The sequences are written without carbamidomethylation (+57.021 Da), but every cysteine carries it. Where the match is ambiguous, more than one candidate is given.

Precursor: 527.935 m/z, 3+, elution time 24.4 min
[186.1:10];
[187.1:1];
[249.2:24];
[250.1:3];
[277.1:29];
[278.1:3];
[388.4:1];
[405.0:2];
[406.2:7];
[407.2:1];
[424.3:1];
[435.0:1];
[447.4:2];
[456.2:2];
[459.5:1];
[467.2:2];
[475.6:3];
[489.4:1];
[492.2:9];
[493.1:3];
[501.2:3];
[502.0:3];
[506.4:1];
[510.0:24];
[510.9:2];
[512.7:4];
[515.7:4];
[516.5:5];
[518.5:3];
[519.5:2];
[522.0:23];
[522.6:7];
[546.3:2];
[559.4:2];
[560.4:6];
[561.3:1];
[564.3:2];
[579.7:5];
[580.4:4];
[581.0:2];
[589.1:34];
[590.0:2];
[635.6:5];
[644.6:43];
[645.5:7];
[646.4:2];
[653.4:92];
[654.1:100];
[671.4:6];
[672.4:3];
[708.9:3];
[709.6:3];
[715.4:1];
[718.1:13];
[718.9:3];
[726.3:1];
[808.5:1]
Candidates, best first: {"FEEGTPLHPDVVNK": "99%"}
Modifications: none
Bonds covered: 7 of 13
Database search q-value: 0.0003
Identified fragments:
mz,ion
671.4,y_6
405.0,y_7++
510.0,y_9++
560.4,y_10++
589.1,y_11++
653.4,y_12++
718.1,y_13++
277.1,b_2
406.2,b_3
456.2,b_8++
644.6,y_12-H2O++
546.3,b_5-H2O
249.2,a_2
522.0,precursor-H2O+++
407.2,b_3 isotope
672.4,y_6 isotope

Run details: The sample originates from Eubacterium limosum. Sample conditions: strain: ATCC 8486; genome: CP019962.1; material: cells; treatment: gamma-butyrobetaine as growth substrate; dose: 50 mM; medium: defined anaerobic low salt medium. Cleavage enzyme: trypsin. Mass spectrometer used: Orbitrap Fusion. Fragments were measured at unit resolution, so match them within 0.5 m/z.